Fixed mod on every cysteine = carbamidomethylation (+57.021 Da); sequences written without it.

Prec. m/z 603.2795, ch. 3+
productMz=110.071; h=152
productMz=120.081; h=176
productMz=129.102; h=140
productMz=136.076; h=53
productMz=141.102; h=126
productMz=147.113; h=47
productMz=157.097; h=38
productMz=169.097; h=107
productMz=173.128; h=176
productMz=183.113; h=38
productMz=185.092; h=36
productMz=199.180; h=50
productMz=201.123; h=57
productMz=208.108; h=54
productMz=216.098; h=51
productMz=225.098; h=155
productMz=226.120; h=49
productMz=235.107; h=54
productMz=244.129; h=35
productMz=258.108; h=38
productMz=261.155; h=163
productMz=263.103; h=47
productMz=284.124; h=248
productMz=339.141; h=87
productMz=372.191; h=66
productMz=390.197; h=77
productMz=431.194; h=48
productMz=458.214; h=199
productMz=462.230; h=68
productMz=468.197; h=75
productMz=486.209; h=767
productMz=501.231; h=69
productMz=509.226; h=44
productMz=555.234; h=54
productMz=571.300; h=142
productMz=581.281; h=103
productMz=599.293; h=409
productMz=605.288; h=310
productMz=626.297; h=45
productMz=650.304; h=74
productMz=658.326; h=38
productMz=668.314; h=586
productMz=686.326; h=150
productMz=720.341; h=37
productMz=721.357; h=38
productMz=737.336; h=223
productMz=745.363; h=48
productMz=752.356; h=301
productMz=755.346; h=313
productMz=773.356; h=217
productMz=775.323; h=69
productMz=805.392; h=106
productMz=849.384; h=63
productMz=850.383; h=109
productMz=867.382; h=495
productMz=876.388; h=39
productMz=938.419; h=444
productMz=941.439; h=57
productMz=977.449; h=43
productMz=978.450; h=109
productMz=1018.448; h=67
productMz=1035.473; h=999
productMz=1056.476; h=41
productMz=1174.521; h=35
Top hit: HSGGFLSSPADFSQENK (prob. 0.99)
Modifications: none; Elemental formula: C78H114N22O28; Calculated monoisotopic mass: 1806.8173 Da; Mass error: -0.3 ppm; Explained intensity: 85%; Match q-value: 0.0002; Precursor neutral mass: 1806.817 Da; Order taken from the database: H1-S2, S13-Q14
Annotated peaks: 1035.473 y9, 486.209 b5, 668.314 b7-H2O, 867.382 y7, 938.419 y8, 599.293 b6, 755.346 b8-H2O, 605.288 y5, 752.356 y6, 284.124 int. PAD, 773.356 b8, 458.214 a5, 173.128 int. LS-CO, 120.081 Imm-F, 261.155 y2, 225.098 b2, 110.071 Imm-H, 686.326 b7, 571.300 a6, 129.102 y1-H2O, 141.102 int. PA-CO, 169.097 int. PA, 581.281 b6-H2O, 339.141 b4, 390.197 y3, 468.197 b5-H2O, 501.231 y4-NH3, 1018.448 y9-NH3, 372.191 y3-H2O, 201.123 int. LS, 941.439 b10, 235.107 int. FS, 216.098 int. SQ, 431.194 int. PADF, 745.363 a8, 263.103 int. DF, 147.113 y1, 1056.476 b11, 658.326 a7, 183.113 int. LS-H2O, 258.108 int. QE, 157.097 int. SP-CO, 185.092 int. SP, 244.129 y2-NH3

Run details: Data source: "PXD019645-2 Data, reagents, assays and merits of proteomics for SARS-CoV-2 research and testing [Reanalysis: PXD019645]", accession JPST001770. Digested with trypsin. MS instrument: Orbitrap Fusion Lumos.